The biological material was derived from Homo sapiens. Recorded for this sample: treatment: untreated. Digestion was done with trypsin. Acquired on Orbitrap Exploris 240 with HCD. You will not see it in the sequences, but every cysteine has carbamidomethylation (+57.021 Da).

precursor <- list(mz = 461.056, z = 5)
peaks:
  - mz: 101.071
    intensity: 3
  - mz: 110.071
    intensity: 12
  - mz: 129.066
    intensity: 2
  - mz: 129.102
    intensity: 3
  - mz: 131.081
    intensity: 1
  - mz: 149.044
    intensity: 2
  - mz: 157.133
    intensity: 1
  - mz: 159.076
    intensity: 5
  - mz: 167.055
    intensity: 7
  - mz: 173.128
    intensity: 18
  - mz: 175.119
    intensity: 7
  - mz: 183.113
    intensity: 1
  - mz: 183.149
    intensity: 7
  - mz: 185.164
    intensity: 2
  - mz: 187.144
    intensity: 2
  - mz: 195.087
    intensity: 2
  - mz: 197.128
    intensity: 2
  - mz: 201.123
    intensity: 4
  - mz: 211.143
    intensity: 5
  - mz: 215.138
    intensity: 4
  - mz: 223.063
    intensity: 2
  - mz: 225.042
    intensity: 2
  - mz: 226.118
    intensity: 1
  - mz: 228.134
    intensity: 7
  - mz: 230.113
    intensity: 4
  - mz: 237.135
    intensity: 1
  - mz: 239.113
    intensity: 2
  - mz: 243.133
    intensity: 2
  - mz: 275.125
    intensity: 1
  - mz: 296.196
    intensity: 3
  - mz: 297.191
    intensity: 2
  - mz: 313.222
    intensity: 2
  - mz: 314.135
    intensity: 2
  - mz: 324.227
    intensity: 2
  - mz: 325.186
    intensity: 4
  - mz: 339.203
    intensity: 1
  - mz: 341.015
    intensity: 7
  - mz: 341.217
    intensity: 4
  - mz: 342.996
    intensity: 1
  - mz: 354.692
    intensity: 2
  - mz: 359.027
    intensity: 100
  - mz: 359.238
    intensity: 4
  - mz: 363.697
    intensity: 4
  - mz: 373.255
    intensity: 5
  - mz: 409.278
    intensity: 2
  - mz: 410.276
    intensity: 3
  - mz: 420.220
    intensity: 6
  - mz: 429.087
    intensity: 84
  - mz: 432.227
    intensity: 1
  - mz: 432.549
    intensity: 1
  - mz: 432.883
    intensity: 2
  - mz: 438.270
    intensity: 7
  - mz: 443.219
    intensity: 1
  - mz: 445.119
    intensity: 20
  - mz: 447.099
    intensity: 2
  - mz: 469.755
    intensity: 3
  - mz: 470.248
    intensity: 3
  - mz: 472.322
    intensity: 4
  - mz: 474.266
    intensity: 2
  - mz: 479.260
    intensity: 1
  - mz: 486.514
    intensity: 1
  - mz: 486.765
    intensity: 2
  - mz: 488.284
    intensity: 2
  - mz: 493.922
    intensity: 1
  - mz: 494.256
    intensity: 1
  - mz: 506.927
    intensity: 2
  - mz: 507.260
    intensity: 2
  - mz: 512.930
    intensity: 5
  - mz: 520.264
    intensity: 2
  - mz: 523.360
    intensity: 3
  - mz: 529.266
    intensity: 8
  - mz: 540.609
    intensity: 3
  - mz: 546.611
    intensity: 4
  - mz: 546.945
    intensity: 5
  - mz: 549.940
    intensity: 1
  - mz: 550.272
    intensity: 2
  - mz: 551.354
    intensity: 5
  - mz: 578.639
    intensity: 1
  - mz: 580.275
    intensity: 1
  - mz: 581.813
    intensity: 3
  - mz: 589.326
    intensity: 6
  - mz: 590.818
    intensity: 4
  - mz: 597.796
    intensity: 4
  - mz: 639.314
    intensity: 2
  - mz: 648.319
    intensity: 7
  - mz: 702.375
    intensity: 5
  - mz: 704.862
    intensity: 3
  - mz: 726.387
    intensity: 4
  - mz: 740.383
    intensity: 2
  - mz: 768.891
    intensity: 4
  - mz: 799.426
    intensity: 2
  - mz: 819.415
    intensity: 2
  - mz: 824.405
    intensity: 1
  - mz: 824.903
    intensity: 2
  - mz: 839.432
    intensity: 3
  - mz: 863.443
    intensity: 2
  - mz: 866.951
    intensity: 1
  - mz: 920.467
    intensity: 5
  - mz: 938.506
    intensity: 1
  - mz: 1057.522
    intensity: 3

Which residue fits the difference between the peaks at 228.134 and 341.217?
That is a gap of 113.083, so it matches leucine or isoleucine (L/I) (residue mass 113.084).

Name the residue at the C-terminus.
Residue: arginine (R).

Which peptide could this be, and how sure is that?
  AGVLPLLTGAITHHGHHTDVVR [99%]

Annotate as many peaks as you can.
y1 175.12, y3 373.26, y4 488.28, y5 589.33, y6 726.39, y6^2 363.70, y7 863.44, y7^2 432.23, y8 920.47, y9 1057.52, y9^2 529.27, y10^2 597.80, y11^2 648.32, y11^3 432.55, y12^2 704.86, y12^3 470.25, y13^2 740.38, y13^3 493.92, y14^2 768.89, y14^3 512.93, y15^2 819.42, y15^3 546.61, b2 129.07, b3 228.13, b4 341.22, b5 438.27, b6 551.35, y6-H2O^2 354.69, y9-H2O^2 520.26, y11-H2O^2 639.31, y16-H2O^2 866.95, a2 101.07, a4 313.22, a5 410.28, a6 523.36, int TGA 230.11, int LPL 324.23, Imm-H 110.07, y11^3 13C 432.88, y13^3 13C 494.26, y15^3 13C 546.95

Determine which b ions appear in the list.
b2, b3, b4, b5 and b6.

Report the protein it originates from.
Armadillo repeat-containing protein 6 (ARMC6, Q6NXE6), residues 219 to 240.